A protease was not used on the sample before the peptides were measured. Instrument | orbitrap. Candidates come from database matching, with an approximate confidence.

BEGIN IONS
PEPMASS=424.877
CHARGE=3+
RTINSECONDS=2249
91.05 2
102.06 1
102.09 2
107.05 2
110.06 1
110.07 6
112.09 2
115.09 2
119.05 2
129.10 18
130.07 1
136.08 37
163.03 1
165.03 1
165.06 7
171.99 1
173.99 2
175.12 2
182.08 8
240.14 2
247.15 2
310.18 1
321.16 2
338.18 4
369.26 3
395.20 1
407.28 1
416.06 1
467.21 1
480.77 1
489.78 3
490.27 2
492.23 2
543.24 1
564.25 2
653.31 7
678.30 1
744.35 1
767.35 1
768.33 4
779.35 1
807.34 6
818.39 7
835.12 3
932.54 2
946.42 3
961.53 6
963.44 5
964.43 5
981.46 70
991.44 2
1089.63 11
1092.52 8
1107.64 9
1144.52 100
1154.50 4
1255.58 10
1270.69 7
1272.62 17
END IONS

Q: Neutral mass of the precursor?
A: It comes to 1271.609 Da, via (m/z − 1.00728) × 3.

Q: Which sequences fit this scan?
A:
1. KYGRDWERY	high, 99%

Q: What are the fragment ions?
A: 102.06 [E immonium], 112.09 [R-NH3 immonium], 136.08 [Y immonium], 182.08 [y1], 321.16 [y2-NH3], 338.18 [y2], 564.25 [y8-NH3²⁺], 653.31 [y4], 768.33 [y5], 963.44 [y7-H2O], 964.43 [y7-NH3], 981.46 [y7], 1144.52 [y8], 1272.62 [parent]

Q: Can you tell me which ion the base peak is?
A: The peak at m/z 1144.52 is assigned to y8, which represents the last 8 residues (YGRDWERY), charge 1+.

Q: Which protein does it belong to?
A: 7-dehydrocholesterol reductase (DHCR7, Q9UBM7), residues 454 to 462.